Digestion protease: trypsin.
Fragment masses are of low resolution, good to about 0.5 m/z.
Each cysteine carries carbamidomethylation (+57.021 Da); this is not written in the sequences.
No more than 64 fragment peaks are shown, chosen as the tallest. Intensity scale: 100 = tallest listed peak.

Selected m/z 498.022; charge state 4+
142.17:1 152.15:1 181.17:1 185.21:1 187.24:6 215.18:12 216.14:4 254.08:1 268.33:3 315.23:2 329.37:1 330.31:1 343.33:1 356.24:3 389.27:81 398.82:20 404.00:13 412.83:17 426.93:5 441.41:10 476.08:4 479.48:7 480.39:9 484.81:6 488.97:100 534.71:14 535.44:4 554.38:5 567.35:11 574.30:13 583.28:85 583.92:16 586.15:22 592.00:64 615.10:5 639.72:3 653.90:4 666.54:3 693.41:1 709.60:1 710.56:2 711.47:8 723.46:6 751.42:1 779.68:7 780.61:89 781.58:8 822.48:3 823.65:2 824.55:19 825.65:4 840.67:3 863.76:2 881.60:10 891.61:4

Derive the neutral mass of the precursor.
The m/z less the proton mass (1.00728), all multiplied by 4, is 1988.059 Da.

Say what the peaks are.
534.71 -> y9^2; 583.28 -> y10^2; 389.27 -> y10^3; 592.00 -> y15^3; 711.47 -> b6; 356.24 -> b6^2; 824.55 -> b7; 412.83 -> b7^2; 441.41 -> b11^3; 574.30 -> y10-H2O^2; 404.00 -> b7-H2O^2; 825.65 -> b7+i

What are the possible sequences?
SQLR[Label:13C(6)15N(4)]TDLPSFR[Label:13C(6)15N(4)]PGDTLR[Label:13C(6)15N(4)]
Posterior probability: 99%

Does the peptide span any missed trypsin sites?
Missed sites: 0.

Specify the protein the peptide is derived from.
Large ribosomal subunit protein bL19 (rplS, A6QGE1), residues 13 to 29.

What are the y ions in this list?
y9, y10 and y15.

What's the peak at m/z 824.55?
m/z 824.55 corresponds to b7, i.e. the first 7 residues (SQLRTDL), charge 1+.